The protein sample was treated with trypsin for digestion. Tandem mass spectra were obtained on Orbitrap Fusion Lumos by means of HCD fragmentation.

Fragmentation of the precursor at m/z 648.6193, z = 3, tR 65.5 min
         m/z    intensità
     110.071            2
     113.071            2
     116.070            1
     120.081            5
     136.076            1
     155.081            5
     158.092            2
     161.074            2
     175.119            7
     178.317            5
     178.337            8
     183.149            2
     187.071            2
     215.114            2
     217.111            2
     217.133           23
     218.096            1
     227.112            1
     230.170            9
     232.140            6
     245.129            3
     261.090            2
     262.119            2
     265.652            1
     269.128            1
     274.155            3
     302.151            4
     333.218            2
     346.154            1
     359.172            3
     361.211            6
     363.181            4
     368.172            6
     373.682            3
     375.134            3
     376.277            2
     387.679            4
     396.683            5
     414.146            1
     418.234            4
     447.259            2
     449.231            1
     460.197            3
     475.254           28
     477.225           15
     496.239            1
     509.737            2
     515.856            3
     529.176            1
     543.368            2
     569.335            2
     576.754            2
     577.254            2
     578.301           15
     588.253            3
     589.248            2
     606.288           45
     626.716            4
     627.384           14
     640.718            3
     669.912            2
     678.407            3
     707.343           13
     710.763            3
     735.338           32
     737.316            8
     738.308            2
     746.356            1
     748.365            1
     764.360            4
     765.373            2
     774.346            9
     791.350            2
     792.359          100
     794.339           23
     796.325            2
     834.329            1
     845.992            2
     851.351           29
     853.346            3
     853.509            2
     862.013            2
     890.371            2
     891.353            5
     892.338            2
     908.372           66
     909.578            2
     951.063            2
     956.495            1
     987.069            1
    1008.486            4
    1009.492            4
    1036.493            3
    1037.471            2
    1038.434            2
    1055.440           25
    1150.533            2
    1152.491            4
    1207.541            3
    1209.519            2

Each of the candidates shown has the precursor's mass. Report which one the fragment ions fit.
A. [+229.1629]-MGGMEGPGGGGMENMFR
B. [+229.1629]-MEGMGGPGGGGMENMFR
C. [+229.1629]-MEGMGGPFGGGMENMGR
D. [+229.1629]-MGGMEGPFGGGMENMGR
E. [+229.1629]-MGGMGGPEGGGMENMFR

Candidate D, [+229.1629]-MGGMEGPFGGGMENMGR.

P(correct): 99%
Peak assignments:
y1 +R 175.119
y2 +G 232.140
y3 +M 363.181
y4 +N 477.225
y6 +ME 737.316
y7 +G 794.339
y8 +G 851.351
y9 +G 908.372
y10 +F 1055.440
y11 +P 1152.491
y11++ 576.754
y12 +G 1209.519
b1 +[+229.1629]-M 361.211
b2 +G 418.234
b3 +G 475.254
b4 +M 606.288
b5 +E 735.338
b6 +G 792.359
b8 +PF 1036.493
b10 +GG 1150.533
b11 +G 1207.541
y1-NH3 158.092
y2-NH3 215.114
y3-NH3 346.154
y4-NH3 460.197
y5-H2O 588.253
y5-NH3 589.248
y8-NH3 834.329
y9-H2O 890.371
y9-NH3 891.353
b6-H2O 774.346
a1 333.218
a3 447.259
a4 578.301
a5 707.343
a6 764.360
a8 1008.486
internal GP 155.081
internal EG 187.071
internal PF-CO 217.133
internal PF 245.129
internal ME 261.090
internal FGG 262.119
internal GPF 302.151
internal GPFG 359.172
internal MEN 375.134
Imm-F 120.081
cleaved tag 230.170
a8 isotope 1009.492